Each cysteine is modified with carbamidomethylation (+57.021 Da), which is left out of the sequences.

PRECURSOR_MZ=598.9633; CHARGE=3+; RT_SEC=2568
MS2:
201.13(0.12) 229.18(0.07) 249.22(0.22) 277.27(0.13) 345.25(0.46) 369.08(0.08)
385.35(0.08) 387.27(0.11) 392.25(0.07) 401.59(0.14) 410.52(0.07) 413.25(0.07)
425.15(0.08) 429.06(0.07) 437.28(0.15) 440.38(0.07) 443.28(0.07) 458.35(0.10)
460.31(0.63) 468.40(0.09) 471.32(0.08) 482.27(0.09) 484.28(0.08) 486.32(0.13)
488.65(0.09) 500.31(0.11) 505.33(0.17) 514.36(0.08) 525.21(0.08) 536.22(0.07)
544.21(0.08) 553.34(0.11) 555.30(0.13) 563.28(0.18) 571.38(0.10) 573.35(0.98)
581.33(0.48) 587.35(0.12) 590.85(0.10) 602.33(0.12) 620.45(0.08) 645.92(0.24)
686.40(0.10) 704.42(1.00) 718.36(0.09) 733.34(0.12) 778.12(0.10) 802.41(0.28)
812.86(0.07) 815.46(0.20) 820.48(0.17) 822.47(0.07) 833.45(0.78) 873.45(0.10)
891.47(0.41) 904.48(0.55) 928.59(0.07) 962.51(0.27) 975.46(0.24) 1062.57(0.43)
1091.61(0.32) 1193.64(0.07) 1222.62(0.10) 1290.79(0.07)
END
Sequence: LYLDPMSAAEMIDGLR (99%)
Modified residues: none
Elemental formula: C78H127N19O25S2
Mass error: -0.6 ppm
Backbone bonds with an ion: 11 of 15
Stretches of unproven order: L1-Y2, L3-D4, G14-R16
Annotated peaks: [(249.22, "a2"), (277.27, "b2"), (345.25, "y3"), (437.28, "b8-18^2+"), (443.28, "y4-17"), (460.31, "y4"), (488.65, "y9^2+"), (505.33, "b4"), (555.30, "y5-18"), (573.35, "y5"), (602.33, "b5"), (645.92, "y12^2+"), (686.40, "y6-18"), (704.42, "y6"), (733.34, "b6"), (815.46, "y7-18"), (820.48, "b7"), (833.45, "y7"), (873.45, "b8-18"), (891.47, "b8"), (904.48, "y8"), (962.51, "b9"), (975.46, "y9"), (1062.57, "y10"), (1091.61, "b10"), (1193.64, "y11"), (1222.62, "b11"), (1290.79, "y12")]

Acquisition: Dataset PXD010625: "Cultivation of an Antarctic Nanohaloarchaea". Cell pellet bead-beaten in RIPA buffer; proteins separated on 3-8% Tris-acetate gel, silver-stained, sliced by size range, reduced, alkylated, trypsin-digested in gel; nanoLC-MS/MS on Orbitrap Fusion Lumos. Sample details: run type: fraction series; organism: Candidatus Nanohaloarchaeum antarcticus with Halorubrum lacusprofundi (enrichment co-culture); material: cells (whole cell protein extract); extract: SDS-PAGE gel slice, in-gel trypsin digest; fraction: gel slice 95-175 kDa. Protease: trypsin. Instrument | Orbitrap Fusion Lumos. Expect fragment mass errors of up to 0.5 m/z.